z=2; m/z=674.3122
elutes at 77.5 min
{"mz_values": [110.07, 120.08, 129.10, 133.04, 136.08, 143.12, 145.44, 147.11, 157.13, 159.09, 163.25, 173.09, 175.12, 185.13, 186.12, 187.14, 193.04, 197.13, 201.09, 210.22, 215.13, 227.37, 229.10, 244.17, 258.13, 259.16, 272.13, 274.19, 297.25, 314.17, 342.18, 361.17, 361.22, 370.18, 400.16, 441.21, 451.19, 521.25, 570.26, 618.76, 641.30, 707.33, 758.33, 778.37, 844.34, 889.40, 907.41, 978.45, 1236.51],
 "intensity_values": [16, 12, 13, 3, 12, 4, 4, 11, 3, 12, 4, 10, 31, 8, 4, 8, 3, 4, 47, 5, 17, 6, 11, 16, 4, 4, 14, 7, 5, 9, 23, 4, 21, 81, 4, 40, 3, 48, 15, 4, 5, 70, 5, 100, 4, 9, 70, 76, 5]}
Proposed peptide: C[Pyro-carbamidomethyl]LIAEAWC[Carbamidomethyl]SVR
Certainty: leaning, 70%
Runners-up: none close
Precursor neutral mass: 1346.610 Da
Ion assignments: [(133.04, "imm C(cam)"), (157.13, "IA-CO internal"), (159.09, "imm W"), (173.09, "AE-CO internal"), (175.12, "y1"), (185.13, "IA internal"), (201.09, "AE internal"), (229.10, "a2"), (258.13, "AW internal"), (272.13, "AEA internal"), (274.19, "y2"), (314.17, "IAE internal"), (342.18, "a3"), (361.22, "y3"), (370.18, "b3"), (441.21, "b4"), (521.25, "y4"), (570.26, "b5"), (641.30, "b6"), (707.33, "y5"), (778.37, "y6"), (889.40, "y7-H2O"), (907.41, "y7"), (978.45, "y8")]

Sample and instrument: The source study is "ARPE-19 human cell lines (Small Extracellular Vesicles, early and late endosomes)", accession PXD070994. The biological material was derived from Homo sapiens. The sample: strain: ARPE-19; material: late endosomes; genotype: wild type. The digest was prepared with trypsin. The mass spectrometer used for acquisition was Q Exactive HF.